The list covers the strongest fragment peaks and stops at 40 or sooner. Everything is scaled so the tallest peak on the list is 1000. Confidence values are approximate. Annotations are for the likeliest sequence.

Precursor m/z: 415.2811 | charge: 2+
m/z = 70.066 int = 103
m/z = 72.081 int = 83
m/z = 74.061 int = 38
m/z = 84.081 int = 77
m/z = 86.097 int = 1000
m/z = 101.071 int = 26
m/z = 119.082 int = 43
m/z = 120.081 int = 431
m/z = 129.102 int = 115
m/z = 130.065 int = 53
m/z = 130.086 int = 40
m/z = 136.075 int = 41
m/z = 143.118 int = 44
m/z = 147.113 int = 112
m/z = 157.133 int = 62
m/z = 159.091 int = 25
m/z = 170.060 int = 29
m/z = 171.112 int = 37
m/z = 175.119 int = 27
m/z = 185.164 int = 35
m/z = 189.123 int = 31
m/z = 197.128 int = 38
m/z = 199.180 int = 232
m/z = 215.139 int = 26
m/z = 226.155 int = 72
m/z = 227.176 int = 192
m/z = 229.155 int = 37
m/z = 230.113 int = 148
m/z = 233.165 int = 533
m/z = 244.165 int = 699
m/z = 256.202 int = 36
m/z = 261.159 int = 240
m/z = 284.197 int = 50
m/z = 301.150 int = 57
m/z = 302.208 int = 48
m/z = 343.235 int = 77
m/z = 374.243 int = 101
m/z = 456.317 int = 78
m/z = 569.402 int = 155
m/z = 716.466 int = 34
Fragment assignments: y1 +K 147.113, y2 +P 244.165, y3 +V 343.235, y4 +L 456.317, y5 +I 569.402, y6 +F 716.466, b2 +LF 261.159, b3 +I 374.243, y1-H2O 129.102, y1-NH3 130.086, y2-H2O 226.155, a2 233.165, int VP 197.128, int IL-CO 199.180, int IL 227.176, imm. P 70.066, imm. V 72.081, imm. K-NH3 84.081, imm. L/I 86.097, imm. F 120.081
Sequences that fit:
  LFILVPK 0.99
Monoisotopic mass: 828.5473 Da; Mass error: +0.4 ppm; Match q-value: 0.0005; Taxon: Psylliodes chrysocephalus; Observed mass: 828.548 Da; Stretches of unproven order: none

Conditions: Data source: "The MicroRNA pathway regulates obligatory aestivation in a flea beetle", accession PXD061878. The sample under study is from Psylliodes chrysocephalus. Conditions of this sample: material: whole body, adult females (pool of 4). The proteins underwent trypsin digestion. The mass spectrometer used was Q Exactive, with HCD as the fragmentation method.